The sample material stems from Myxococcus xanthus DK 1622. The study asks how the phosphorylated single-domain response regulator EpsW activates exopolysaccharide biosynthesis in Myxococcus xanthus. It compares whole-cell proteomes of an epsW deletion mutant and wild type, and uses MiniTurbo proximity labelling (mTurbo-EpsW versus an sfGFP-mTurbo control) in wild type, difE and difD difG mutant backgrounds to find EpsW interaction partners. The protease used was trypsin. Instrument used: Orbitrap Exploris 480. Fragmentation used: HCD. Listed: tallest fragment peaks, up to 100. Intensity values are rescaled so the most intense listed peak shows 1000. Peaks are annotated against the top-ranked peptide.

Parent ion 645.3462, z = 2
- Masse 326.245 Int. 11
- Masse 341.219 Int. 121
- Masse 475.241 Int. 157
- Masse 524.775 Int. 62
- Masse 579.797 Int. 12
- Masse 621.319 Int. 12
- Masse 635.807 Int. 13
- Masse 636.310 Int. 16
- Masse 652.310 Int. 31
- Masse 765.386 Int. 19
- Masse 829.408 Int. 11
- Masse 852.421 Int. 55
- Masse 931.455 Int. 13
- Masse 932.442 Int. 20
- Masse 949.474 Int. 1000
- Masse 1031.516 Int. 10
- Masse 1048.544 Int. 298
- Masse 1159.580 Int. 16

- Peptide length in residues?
  A total of 11 residues.

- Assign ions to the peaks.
  y5: 652.310
y6 +L: 765.386
y7 +S: 852.421
y8 +P: 949.474
y8++: 475.241
y9 +V: 1048.544
y9++: 524.775
b3 +IQV: 341.219
y8-NH3: 932.442
y9-NH3: 1031.516
y10-NH3: 1159.580
y10-H2O++: 579.797

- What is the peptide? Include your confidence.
  1. IQVPSLNFSER (confident)

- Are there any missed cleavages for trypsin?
  The peptide contains none.

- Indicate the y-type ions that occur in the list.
  y5, y6, y7, y8 and y9.

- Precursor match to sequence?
  The mass error is +0.2 ppm, as the calculated m/z is 645.3461.